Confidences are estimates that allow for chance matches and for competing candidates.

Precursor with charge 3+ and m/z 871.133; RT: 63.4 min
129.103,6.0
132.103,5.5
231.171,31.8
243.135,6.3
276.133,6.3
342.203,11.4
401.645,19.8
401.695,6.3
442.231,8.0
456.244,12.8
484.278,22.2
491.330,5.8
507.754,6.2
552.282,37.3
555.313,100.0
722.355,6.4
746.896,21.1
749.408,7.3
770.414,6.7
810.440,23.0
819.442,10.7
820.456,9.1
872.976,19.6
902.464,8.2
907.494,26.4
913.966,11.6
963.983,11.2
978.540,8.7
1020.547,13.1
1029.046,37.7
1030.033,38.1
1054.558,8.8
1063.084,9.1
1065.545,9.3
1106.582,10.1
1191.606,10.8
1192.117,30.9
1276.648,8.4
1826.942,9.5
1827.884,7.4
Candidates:
- LEVAAAPGTPAQPVAMSLSADKFQVL, probability 0.90
Modified residues: none; Calculated monoisotopic mass: 2610.3727 Da; Bond coverage: 11 of 25; Protein match: COMM domain-containing protein 4 (COMMD4, Q9H0A8); Location: 159-184; Organism: Homo sapiens; Stretches of unproven order: L1-E2, P7-T9, P13-S19, A20-Q24
Fragment matches: 132.103 [y1], 231.171 [y2], 820.456 [y7], 1029.046 [y20++], 243.135 [b2], 342.203 [b3], 484.278 [b5], 555.313 [b6], 810.440 [b9], 907.494 [b10], 978.540 [b11], 1106.582 [b12], 1020.547 [y20-NH3++], 276.133 [int FQ], 552.282 [int PGTPAQ]

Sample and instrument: Sample species: Homo sapiens. Dissociation method: HCD.